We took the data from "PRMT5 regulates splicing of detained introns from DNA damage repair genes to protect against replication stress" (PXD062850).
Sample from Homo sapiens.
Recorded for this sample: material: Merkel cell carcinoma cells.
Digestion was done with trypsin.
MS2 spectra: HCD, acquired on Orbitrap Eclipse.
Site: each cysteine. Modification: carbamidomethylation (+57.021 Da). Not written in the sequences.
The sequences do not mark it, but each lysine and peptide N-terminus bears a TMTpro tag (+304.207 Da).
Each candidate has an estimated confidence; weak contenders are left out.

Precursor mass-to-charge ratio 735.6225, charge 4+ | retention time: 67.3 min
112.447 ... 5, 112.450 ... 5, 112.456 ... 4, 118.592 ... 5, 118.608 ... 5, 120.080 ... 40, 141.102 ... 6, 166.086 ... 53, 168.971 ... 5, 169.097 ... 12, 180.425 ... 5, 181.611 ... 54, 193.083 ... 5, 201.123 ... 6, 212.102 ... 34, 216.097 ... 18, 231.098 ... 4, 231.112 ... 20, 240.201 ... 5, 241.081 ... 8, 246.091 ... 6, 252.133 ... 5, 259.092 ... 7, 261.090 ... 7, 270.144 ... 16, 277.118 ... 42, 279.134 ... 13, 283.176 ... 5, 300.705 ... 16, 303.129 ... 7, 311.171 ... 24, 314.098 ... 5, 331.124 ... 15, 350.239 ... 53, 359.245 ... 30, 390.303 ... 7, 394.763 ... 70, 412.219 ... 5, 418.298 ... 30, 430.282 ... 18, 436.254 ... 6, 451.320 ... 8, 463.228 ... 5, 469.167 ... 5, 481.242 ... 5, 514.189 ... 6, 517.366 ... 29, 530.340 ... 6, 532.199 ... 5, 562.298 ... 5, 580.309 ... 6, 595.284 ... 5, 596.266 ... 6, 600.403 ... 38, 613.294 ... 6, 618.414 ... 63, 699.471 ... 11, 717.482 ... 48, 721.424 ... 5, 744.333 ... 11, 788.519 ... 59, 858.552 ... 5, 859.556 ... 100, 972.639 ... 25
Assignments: 166.086 is y1, 418.298 is b1, 517.366 is b2, 618.414 is b3, 717.482 is b4, 788.519 is b5, 859.556 is b6, 972.639 is b7, 277.118 is y2-H2O, 600.403 is b3-H2O, 699.471 is b4-H2O, 390.303 is a1, 141.102 is PA-CO internal, 169.097 is PA internal, 201.123 is VT internal, 212.102 is NP internal, 216.097 is SQ internal, 231.098 is EE-CO internal, 241.081 is EE-H2O internal, 246.091 is NM internal, 252.133 is PAT-H2O internal, 259.092 is EE internal, 261.090 is ME internal, 270.144 is PAT internal, 303.129 is STN internal, 311.171 is PNV internal, 331.124 is SQD internal, 412.219 is TPNV internal, 481.242 is PATPN internal, 580.309 is PATPNV internal, 613.294 is PNVSTN internal, 120.080 is imm F
Suggested sequence: IVTVAAISQDSNPATPNVSTNMEEF
Posterior probability: 90%
Alternative assignments: none in contention
PTMs: only the fixed ones | Molecular formula: C120[13C]7H204N30[15N]2O45S | Calculated monoisotopic mass: 2938.4555 Da | Mass error: +1.8 ppm | Intensity explained: 65% | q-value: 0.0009 | Source protein: Transcription factor Sp4 (SP4, Q02446) | Protein positions: 760-784 | Protein's organism: Homo sapiens | Observed mass: 2938.461 Da